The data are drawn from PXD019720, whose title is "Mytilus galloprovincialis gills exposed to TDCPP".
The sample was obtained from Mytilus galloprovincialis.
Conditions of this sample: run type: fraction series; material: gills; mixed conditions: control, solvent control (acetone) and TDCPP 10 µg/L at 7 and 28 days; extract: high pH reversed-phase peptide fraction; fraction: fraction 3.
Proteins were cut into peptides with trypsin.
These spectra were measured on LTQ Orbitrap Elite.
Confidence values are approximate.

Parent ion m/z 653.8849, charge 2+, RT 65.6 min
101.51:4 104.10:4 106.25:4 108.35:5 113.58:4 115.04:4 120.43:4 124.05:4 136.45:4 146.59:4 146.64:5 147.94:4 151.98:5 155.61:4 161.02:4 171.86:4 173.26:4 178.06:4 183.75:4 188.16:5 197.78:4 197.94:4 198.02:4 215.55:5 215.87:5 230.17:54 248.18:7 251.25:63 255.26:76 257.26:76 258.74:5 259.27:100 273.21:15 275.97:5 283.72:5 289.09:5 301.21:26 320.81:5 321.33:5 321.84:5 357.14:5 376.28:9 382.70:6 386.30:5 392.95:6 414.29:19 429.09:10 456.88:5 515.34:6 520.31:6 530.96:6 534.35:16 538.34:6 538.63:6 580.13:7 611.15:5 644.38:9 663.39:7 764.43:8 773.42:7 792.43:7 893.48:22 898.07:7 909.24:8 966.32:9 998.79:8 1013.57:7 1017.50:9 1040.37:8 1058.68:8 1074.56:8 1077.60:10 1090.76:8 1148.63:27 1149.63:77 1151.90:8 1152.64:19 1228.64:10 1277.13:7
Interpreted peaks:
| m/z | ion |
|---|---|
| 376.28 | y(1) +K[TMT6plex] |
| 534.35 | y(3) +GT |
| 663.39 | y(4) +E |
| 792.43 | y(5) +E |
| 893.48 | y(6) +T |
| 301.21 | b(1) +[TMT6plex]-A |
| 414.29 | b(2) +I |
| 515.34 | b(3) +T |
| 644.38 | b(4) +E |
| 773.42 | b(5) +E |
| 273.21 | a(1) |
| 386.30 | a(2) |
| 230.17 | intact tag |
Best candidate: [TMT6plex]-AITEEGTK[TMT6plex] - confident
Elemental formula: C51[13C]8H101N11[15N]2O19 | Calculated monoisotopic mass: 1305.7546 Da | Precursor error: +0.5 ppm | Share of listed intensity explained: 21% | Bonds covered: 6 of 7 | Neutral mass: 1305.755 Da